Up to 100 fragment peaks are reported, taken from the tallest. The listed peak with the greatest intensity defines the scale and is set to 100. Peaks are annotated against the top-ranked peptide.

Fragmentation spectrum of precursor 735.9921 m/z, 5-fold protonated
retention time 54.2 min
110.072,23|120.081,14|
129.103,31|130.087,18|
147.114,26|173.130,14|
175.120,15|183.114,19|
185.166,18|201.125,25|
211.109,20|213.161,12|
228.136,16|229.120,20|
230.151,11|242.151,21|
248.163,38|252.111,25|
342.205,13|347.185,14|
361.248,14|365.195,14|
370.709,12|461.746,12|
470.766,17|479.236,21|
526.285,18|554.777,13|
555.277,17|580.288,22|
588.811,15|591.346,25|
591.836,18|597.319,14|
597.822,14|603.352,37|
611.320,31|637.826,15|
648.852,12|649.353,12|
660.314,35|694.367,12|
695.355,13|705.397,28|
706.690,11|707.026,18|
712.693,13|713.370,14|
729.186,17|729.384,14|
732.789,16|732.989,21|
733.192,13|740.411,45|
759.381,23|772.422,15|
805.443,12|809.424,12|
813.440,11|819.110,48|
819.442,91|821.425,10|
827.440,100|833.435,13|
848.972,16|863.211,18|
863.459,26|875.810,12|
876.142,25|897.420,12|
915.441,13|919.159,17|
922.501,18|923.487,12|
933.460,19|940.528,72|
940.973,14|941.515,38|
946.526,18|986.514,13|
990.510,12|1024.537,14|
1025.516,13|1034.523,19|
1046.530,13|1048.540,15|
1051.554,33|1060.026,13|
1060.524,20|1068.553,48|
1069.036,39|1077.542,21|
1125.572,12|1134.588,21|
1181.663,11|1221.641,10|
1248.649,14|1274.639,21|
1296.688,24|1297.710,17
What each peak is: y(1)+ +K at 147.114, y(2)+ +T at 248.163, y(3)+ +L at 361.248, y(5)+ +NQ at 603.352, y(6)+ +H at 740.411, y(6)++ at 370.709, y(7)+ +S at 827.440, y(8)+ +L at 940.528, y(8)++ at 470.766, y(10)+ +LQ at 1181.663, y(10)++ at 591.346, y(11)+ +D at 1296.688, y(11)++ at 648.852, y(12)++ +L at 705.397, y(15)++ +SSI at 848.972, y(22)+++ at 819.110, y(24)+++ +GL at 875.810, b(2)+ +LN at 228.136, b(3)+ +H at 365.195, b(4)+ +N at 479.236, b(8)++ at 461.746, b(10)++ +EG at 554.777, b(11)+ +L at 1221.641, b(11)++ at 611.320, b(17)++ at 940.973, b(18)++ +V at 990.510, b(20)++ +SS at 1077.542, y(1)-H2O+ at 129.103, y(1)-NH3+ at 130.087, y(2)-H2O+ at 230.151, y(7)-H2O+ at 809.424, y(9)-NH3+ at 1051.554, y(9)-NH3++ at 526.285, b(2)-NH3+ at 211.109, b(3)-H2O+ at 347.185, b(13)-H2O++ at 694.367, b(19)-NH3++ at 1025.516, b(20)-NH3++ at 1069.036, b(21)-NH3++ at 1125.572, internal LS-CO at 173.130, internal LS-H2O at 183.114, internal LS at 201.125, internal LD at 229.120, internal LQ at 242.151, internal NH at 252.111, internal ILD at 342.205, internal PSRGFD at 660.314, H immonium at 110.072, F immonium at 120.081, b(10)++ isotope at 555.277, y(11)++ isotope at 649.353, y(22)+++ isotope at 819.442, y(24)+++ isotope at 876.142
Peptide: LNHNKLSDEGLPSRGFDVSSILDLQLSHNQLTK, probability 0.98
Theoretical neutral mass: 3674.9016 Da
Mass error: +6.1 ppm
Share of listed intensity explained: 62%
Backbone bonds with an ion: 20 of 32
Protein: Keratocan (KERA, O60938)
Location: 244-276
Order taken from the database: L1-N2, K5-D8, P12-D17, L24-Q25, N29-Q30

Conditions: The material is from Homo sapiens. The enzyme used for digestion was trypsin. Precursors were fragmented using HCD.